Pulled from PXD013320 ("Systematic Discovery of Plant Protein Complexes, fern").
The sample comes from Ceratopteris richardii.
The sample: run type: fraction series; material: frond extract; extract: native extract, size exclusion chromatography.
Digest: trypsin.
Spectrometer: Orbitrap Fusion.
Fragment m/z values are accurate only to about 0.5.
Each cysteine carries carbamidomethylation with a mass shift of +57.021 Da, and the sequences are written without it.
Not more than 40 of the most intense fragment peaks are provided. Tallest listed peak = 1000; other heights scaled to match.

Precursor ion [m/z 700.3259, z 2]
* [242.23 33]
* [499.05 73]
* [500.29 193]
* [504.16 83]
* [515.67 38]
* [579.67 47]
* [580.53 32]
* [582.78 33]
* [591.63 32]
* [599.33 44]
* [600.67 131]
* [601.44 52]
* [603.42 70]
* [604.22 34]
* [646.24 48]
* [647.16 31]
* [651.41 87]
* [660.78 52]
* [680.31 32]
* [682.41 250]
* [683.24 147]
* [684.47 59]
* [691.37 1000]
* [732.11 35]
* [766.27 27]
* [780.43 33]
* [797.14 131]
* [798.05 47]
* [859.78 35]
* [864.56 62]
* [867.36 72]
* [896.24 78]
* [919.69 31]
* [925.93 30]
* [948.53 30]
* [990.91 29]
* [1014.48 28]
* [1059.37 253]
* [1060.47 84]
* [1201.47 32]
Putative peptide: AGIVYVDDDYNR (99%)
Mods: none
Calculated monoisotopic mass: 1398.6416 Da
Matched intensity: 59%
Neutral mass: 1398.637 Da
Stretches of unproven order: A1-I3, Y10-R12
Matched peaks: 682.41 y5, 797.14 y6, 896.24 y7, 1059.37 y8, 579.67 y9++, 242.23 b3, 504.16 b5, 603.42 b6, 948.53 b9, 691.37 precursor-H2O++, 604.22 b6 13C, 798.05 y6 13C, 1060.47 y8 13C